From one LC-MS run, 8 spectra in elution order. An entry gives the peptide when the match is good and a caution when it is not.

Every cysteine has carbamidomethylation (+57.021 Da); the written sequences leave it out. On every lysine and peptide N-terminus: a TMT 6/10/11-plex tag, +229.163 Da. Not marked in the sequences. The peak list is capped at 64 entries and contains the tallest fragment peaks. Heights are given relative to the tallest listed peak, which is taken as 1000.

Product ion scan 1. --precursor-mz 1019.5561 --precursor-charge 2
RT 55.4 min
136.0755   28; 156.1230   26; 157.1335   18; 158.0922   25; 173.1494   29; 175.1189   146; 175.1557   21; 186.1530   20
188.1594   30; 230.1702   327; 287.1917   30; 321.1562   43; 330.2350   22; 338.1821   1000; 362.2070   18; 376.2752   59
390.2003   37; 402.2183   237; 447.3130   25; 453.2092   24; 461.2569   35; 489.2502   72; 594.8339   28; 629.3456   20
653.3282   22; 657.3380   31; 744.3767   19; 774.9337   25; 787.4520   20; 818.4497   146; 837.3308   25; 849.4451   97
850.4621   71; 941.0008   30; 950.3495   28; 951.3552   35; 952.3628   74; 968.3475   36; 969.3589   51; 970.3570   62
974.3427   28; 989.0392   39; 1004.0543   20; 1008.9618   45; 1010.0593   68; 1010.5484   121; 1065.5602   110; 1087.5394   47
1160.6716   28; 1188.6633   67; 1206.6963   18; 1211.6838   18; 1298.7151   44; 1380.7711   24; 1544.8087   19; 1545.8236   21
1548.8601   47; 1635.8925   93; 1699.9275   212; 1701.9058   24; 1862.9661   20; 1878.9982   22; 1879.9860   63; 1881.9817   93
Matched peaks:
m/z 175.1189: y1 +R
m/z 338.1821: y2 +Y
m/z 453.2092: y3 +D
m/z 653.3282: y5 +SI
m/z 849.4451: y7 +PV
m/z 1206.6963: y8 +K
m/z 1380.7711: y10 +SS
m/z 1548.8601: y12 +PA
m/z 774.9337: y12++
m/z 1635.8925: y13 +S
m/z 818.4497: y13++
m/z 287.1917: b1 +G
m/z 402.2183: b2 +D
m/z 489.2502: b3 +S
m/z 657.3380: b5 +PA
m/z 744.3767: b6 +S
m/z 1188.6633: b8 +SK
m/z 594.8339: b8++
m/z 1699.9275: b13
m/z 850.4621: b13++
m/z 158.0922: y1-NH3
m/z 321.1562: y2-NH3
m/z 461.2569: a3
m/z 629.3456: a5
m/z 1160.6716: a8
m/z 1010.5484: prec-NH3++
m/z 136.0755: imm(Y)
m/z 230.1702: intact tag
Best hit: GDSPASSKPVSIDYR via the M+1 peak [secure]
Formula: C83[13C]8H147N21[15N]2O29
Bonds covered: 11 of 14

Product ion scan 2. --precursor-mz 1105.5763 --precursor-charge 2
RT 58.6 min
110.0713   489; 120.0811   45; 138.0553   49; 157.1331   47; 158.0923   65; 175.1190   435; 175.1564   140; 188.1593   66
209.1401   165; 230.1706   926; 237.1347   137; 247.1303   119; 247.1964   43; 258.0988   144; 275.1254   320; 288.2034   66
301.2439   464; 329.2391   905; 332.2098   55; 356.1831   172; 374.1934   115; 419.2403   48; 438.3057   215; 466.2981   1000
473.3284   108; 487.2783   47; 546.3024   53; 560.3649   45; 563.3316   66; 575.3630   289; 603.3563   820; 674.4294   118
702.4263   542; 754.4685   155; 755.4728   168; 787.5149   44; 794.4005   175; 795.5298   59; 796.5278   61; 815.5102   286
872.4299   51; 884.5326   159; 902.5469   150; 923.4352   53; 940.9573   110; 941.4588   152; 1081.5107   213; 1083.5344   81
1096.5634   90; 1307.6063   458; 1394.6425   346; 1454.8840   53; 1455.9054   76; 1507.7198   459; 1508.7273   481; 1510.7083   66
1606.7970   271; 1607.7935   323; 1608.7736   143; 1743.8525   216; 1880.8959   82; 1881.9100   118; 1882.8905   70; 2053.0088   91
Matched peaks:
m/z 175.1190: y1 +R
m/z 288.2034: y2 +L
m/z 563.3316: y4 +FQ
m/z 794.4005: y6 +AC
m/z 923.4352: y7 +E
m/z 1081.5107: y9 +GT
m/z 1307.6063: y11 +PE
m/z 1394.6425: y12 +S
m/z 1507.7198: y13 +L
m/z 1606.7970: y14 +V
m/z 1743.8525: y15 +H
m/z 872.4299: y15++
m/z 1880.8959: y16 +H
m/z 940.9573: y16++
m/z 329.2391: b1 +V
m/z 466.2981: b2 +H
m/z 603.3563: b3 +H
m/z 702.4263: b4 +V
m/z 815.5102: b5 +L
m/z 902.5469: b6 +S
m/z 158.0923: y1-NH3
m/z 546.3024: y4-NH3
m/z 884.5326: b6-H2O
m/z 301.2439: a1
m/z 438.3057: a2
m/z 575.3630: a3
m/z 674.4294: a4
m/z 787.5149: a5
m/z 1096.5634: prec-NH3++
m/z 209.1401: internal HV-CO
m/z 237.1347: internal HV
m/z 247.1303: internal HH-CO
m/z 275.1254: internal HH
m/z 374.1934: internal HHV
m/z 487.2783: internal HHVL
m/z 110.0713: imm(H)
m/z 120.0811: imm(F)
m/z 230.1706: intact tag
m/z 941.4588: y16++ isotope
m/z 1508.7273: y13 isotope
m/z 1607.7935: y14 isotope
m/z 1881.9100: y16 isotope
Best hit: VHHVLSPEGTEACFQLR via the M+1 peak [secure]
Formula: C94[13C]4H154N27[15N]O28S
Bonds covered: 12 of 16

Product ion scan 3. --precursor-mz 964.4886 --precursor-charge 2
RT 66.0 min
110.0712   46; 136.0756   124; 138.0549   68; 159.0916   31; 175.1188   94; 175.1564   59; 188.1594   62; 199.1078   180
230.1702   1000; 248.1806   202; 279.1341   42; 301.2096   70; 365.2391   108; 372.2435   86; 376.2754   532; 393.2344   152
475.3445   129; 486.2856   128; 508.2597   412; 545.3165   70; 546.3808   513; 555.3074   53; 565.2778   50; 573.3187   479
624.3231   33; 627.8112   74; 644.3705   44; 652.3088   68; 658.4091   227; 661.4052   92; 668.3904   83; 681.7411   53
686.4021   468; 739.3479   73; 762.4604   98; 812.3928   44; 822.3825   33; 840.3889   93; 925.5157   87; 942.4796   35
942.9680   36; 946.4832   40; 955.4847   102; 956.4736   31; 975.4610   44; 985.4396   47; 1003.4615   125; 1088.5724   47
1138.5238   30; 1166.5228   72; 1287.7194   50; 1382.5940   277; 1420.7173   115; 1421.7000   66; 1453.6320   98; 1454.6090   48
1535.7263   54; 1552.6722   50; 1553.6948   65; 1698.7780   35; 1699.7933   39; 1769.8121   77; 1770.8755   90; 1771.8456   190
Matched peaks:
m/z 376.2754: y1 +K
m/z 475.3445: y2 +V
m/z 546.3808: y3 +A
m/z 661.4052: y4 +D
m/z 762.4604: y5 +T
m/z 925.5157: y6 +Y
m/z 1088.5724: y7 +Y
m/z 1420.7173: y11
m/z 1535.7263: y12 +D
m/z 393.2344: b1 +Y
m/z 508.2597: b2 +D
m/z 565.2778: b3 +G
m/z 652.3088: b4 +S
m/z 739.3479: b5 +S
m/z 840.3889: b6 +T
m/z 1003.4615: b7 +Y
m/z 1166.5228: b8 +Y
m/z 1382.5940: b10 +TD
m/z 1453.6320: b11 +A
m/z 1552.6722: b12 +V
m/z 644.3705: y4-NH3
m/z 822.3825: b6-H2O
m/z 985.4396: b7-H2O
m/z 365.2391: a1
m/z 624.3231: a4
m/z 812.3928: a6
m/z 975.4610: a7
m/z 1138.5238: a8
m/z 955.4847: prec-H2O++
m/z 136.0756: imm(Y)
m/z 230.1702: intact tag
Best hit: YDGSSTYYTDAVK [secure]
Formula: C81[13C]8H132N16[15N]2O29
Precursor mass error: +0.5 ppm
Bonds covered: 12 of 12

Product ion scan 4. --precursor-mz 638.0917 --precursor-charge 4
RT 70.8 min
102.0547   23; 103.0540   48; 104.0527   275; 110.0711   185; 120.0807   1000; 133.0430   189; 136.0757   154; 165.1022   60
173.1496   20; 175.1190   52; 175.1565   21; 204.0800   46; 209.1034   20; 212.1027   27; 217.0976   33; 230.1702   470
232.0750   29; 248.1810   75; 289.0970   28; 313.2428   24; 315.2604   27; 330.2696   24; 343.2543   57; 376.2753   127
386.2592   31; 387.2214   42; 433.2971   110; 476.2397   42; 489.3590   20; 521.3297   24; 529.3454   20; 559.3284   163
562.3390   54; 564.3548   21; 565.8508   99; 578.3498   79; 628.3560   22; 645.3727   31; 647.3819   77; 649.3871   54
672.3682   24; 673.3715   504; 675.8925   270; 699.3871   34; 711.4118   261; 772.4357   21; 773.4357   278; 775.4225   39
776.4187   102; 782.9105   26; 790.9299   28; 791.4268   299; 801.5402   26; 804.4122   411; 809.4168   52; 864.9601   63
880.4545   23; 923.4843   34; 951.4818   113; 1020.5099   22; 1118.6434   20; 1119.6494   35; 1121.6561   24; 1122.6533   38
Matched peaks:
m/z 376.2753: y1 +K
m/z 433.2971: y2 +G
m/z 562.3390: y3 +E
m/z 773.4357: y5 +PN
m/z 387.2214: y5++
m/z 565.8508: y6++ +K
m/z 647.3819: y7++ +Y
m/z 675.8925: y8++ +G
m/z 711.4118: y9++ +A
m/z 791.4268: y10++ +C
m/z 864.9601: y11++ +F
m/z 343.2543: b1 +I
m/z 559.3284: b3 +TD
m/z 673.3715: b4 +N
m/z 782.9105: y10-NH3++
m/z 315.2604: a1
m/z 645.3727: a4
m/z 204.0800: internal CA-CO
m/z 212.1027: internal PN
m/z 232.0750: internal CA
m/z 289.0970: internal CAG
m/z 521.3297: internal YK
m/z 578.3498: internal GYK
m/z 649.3871: internal AGYK
m/z 102.0547: imm(E)
m/z 104.0527: imm(M)
m/z 120.0807: imm(F)
m/z 133.0430: imm(C(cam))
m/z 136.0757: imm(Y)
m/z 230.1702: intact tag
Best hit: ITDNM[Oxidation]FCAGYKPNEGK via the M+1 peak [probable]
Formula: C103[13C]12H181N24[15N]3O33S2
Bonds covered: 13 of 15

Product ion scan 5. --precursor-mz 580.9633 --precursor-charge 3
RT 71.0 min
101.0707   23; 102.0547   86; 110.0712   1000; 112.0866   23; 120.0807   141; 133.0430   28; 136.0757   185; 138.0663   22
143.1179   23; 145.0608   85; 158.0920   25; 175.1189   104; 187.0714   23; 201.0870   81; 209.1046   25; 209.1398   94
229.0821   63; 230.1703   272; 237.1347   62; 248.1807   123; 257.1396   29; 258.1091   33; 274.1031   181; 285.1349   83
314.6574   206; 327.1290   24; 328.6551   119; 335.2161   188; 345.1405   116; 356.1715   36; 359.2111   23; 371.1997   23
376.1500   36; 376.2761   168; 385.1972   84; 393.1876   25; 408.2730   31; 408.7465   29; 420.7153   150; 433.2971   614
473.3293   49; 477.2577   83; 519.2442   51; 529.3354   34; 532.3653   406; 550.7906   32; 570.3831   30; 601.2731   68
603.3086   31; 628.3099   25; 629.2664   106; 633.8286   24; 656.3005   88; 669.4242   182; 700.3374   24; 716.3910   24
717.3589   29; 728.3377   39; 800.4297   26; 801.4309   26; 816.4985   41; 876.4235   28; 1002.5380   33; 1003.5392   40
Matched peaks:
m/z 359.2111: b1 +E
m/z 519.2442: b2 +C
m/z 656.3005: b3 +H
m/z 328.6551: b3++
m/z 385.1972: b4++ +L
m/z 420.7153: b5++ +A
m/z 477.2577: b6++ +L
m/z 550.7906: b7++ +F
m/z 633.8286: b9-H2O++
m/z 628.3099: a3
m/z 393.1876: internal PSHA
m/z 102.0547: imm(E)
m/z 110.0712: imm(H)
m/z 120.0807: imm(F)
m/z 133.0430: imm(C(cam))
m/z 230.1703: intact tag
Best hit: ECHLALFPSHAVM [outside chance]

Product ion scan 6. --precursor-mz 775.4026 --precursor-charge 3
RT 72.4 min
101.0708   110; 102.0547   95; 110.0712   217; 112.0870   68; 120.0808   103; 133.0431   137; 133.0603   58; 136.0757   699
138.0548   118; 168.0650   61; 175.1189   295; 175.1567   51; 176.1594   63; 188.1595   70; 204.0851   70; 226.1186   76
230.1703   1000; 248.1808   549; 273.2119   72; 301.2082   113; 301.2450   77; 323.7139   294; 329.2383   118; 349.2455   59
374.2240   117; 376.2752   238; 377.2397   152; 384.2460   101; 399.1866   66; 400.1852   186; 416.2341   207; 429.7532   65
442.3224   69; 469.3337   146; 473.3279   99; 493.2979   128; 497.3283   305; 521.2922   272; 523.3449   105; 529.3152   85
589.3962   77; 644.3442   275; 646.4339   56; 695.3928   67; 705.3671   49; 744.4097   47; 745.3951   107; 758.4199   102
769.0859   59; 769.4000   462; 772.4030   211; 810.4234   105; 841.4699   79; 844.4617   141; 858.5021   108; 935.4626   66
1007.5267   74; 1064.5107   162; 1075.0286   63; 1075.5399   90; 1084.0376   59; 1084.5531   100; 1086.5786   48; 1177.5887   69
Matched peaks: none
Best hit: unassigned

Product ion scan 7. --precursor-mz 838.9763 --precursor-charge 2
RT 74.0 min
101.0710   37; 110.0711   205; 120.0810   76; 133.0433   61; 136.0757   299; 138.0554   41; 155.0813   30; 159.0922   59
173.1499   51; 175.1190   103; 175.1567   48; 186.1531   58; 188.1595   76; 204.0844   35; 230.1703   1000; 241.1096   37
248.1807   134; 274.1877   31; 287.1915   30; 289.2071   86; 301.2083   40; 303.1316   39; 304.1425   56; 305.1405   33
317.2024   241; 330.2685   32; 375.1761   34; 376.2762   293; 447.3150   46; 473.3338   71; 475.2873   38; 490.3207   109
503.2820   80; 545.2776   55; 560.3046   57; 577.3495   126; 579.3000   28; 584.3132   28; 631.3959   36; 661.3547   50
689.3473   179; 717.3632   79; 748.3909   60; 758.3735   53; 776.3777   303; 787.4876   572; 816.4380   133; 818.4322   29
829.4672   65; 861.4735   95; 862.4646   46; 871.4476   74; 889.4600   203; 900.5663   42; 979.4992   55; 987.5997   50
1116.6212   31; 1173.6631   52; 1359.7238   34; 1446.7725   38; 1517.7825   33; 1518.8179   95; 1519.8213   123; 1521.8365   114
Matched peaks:
m/z 376.2762: y1 +K
m/z 490.3207: y2 +N
m/z 577.3495: y3 +S
m/z 787.4876: y5 +PL
m/z 900.5663: y6 +I
m/z 987.5997: y7 +S
m/z 1173.6631: y9 +GE
m/z 317.2024: b1 +S
m/z 503.2820: b2 +W
m/z 560.3046: b3 +G
m/z 689.3473: b4 +E
m/z 776.3777: b5 +S
m/z 889.4600: b6 +I
m/z 758.3735: b5-H2O
m/z 871.4476: b6-H2O
m/z 289.2071: a1
m/z 475.2873: a2
m/z 661.3547: a4
m/z 829.4672: prec-H2O++
m/z 159.0922: imm(W)
m/z 230.1703: intact tag
Best hit: SWGESIPLSNK via the M+1 peak [secure]
Formula: C70[13C]8H124N16[15N]2O22
Bonds covered: 9 of 10

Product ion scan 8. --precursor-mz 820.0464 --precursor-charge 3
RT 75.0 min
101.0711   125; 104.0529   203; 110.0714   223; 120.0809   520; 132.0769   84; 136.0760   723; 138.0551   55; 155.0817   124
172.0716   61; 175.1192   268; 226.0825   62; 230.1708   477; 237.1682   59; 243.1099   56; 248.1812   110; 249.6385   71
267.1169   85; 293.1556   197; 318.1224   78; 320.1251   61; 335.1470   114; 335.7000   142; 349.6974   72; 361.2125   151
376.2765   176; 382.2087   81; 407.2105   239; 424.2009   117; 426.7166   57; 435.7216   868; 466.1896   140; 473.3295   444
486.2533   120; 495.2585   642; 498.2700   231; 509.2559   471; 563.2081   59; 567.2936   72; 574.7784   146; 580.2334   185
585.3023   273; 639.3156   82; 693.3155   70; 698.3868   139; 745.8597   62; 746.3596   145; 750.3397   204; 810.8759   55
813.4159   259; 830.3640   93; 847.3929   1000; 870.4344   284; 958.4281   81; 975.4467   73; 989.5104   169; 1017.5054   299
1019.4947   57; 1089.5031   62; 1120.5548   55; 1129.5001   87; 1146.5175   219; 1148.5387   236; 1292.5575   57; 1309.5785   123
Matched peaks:
m/z 175.1192: y1 +R
m/z 335.1470: y2 +C
m/z 466.1896: y3 +M
m/z 580.2334: y4 +N
m/z 693.3155: y5 +L
m/z 750.3397: y6 +G
m/z 847.3929: y7 +P
m/z 424.2009: y7++
m/z 975.4467: y8 +Q
m/z 1089.5031: y9 +N
m/z 1146.5175: y10 +G
m/z 1309.5785: y11 +Y
m/z 361.2125: b1 +M
m/z 498.2700: b2 +H
m/z 249.6385: b2++
m/z 585.3023: b3 +S
m/z 293.1556: b3++
m/z 698.3868: b4 +I
m/z 349.6974: b4++
m/z 813.4159: b5 +N[Deamidated]
m/z 407.2105: b5++
m/z 870.4344: b6 +G
m/z 435.7216: b6++
m/z 1017.5054: b7 +F
m/z 509.2559: b7++
m/z 1148.5387: b8 +M
m/z 574.7784: b8++
m/z 318.1224: y2-NH3
m/z 563.2081: y4-NH3
m/z 830.3640: y7-NH3
m/z 958.4281: y8-NH3
m/z 1292.5575: y11-NH3
m/z 567.2936: b3-H2O
m/z 426.7166: b6-H2O++
m/z 989.5104: a7
m/z 1120.5548: a8
m/z 155.0817: internal PG
m/z 172.0716: internal GN
m/z 243.1099: internal NQ
m/z 320.1251: internal N[Deamidated]GF
m/z 382.2087: internal PGLN
m/z 101.0711: imm(Q)
m/z 104.0529: imm(M)
m/z 110.0714: imm(H)
m/z 120.0809: imm(F)
m/z 136.0760: imm(Y)
m/z 230.1708: intact tag
Best hit: MHSIN[Deamidated]GFMYGNQPGLNMCR via the M+1 peak [probable]
Formula: C101[13C]4H162N29[15N]O30S4
Bonds covered: 18 of 18

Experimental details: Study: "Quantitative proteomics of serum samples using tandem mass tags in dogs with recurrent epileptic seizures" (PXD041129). The material is from Canis lupus. Experimental condition: material: serum. Cleavage enzyme: trypsin. The instrument used was Q Exactive.